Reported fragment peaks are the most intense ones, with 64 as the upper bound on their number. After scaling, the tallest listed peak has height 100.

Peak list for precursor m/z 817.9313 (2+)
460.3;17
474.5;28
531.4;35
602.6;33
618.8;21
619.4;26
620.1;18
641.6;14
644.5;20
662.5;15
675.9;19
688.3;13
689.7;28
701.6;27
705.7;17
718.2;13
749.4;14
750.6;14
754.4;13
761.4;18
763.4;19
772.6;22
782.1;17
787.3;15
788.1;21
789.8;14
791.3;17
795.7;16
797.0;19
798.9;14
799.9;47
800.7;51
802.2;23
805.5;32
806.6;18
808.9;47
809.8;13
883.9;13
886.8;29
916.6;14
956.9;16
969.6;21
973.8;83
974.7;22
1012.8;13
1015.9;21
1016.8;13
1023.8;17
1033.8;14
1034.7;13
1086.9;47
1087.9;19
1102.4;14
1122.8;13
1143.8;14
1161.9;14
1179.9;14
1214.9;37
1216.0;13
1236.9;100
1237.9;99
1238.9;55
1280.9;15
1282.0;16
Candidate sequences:
#1 EGAYGALSNAVQSVLR 99%
Mods: none; Calculated mass: 1633.8424 Da; Share of listed intensity explained: 36%; Bond coverage: 9 of 15; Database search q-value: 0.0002
Interpreted peaks: b5-H2O = 460.3, y4 = 474.5, b6-H2O = 531.4, y5 = 602.6, b7-H2O = 644.5, b7 = 662.5, y13++ = 689.7, y6 = 701.6, y7 = 772.6, precursor-H2O++ = 808.9, y8 = 886.8, b10-H2O = 916.6, y9 = 973.8, y9 iso1 = 974.7, b11 = 1033.8, y10 = 1086.9, y10 iso1 = 1087.9, b12 = 1161.9, y12 = 1214.9, y12 iso1 = 1216.0

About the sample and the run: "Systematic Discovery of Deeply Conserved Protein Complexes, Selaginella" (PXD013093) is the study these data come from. This sample is of Selaginella moellendorffii origin. The protein sample was treated with trypsin for digestion. What were the spectra measured on? Orbitrap Fusion Lumos. MS2 resolution: low (0.5 m/z tolerance).